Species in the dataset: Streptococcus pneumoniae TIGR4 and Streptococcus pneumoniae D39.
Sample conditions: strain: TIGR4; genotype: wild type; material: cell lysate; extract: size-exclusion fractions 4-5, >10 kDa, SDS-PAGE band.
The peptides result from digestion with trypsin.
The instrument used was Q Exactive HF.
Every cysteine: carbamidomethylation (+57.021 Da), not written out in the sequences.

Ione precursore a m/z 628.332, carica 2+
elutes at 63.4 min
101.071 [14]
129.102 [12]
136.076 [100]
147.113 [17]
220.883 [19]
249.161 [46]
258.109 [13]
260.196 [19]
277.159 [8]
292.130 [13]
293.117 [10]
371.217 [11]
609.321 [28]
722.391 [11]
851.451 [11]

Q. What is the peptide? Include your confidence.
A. {"LYQELGYELK": "high"}

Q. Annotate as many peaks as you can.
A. 147.113 y1 +K, 260.196 y2 +L, 609.321 y5 +GYE, 851.451 y7 +EL, 277.159 b2 +LY, 129.102 y1-18, 249.161 a2, 258.109 int. QE, 292.130 int. YQ, 101.071 Imm-Q, 136.076 Imm-Y

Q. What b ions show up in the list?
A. b2.

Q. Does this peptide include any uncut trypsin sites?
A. No.

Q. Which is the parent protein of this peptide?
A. Uncharacterized RNA methyltransferase SP_1029 (SP_1029, Q97R12, Streptococcus pneumoniae), residues 419 to 428.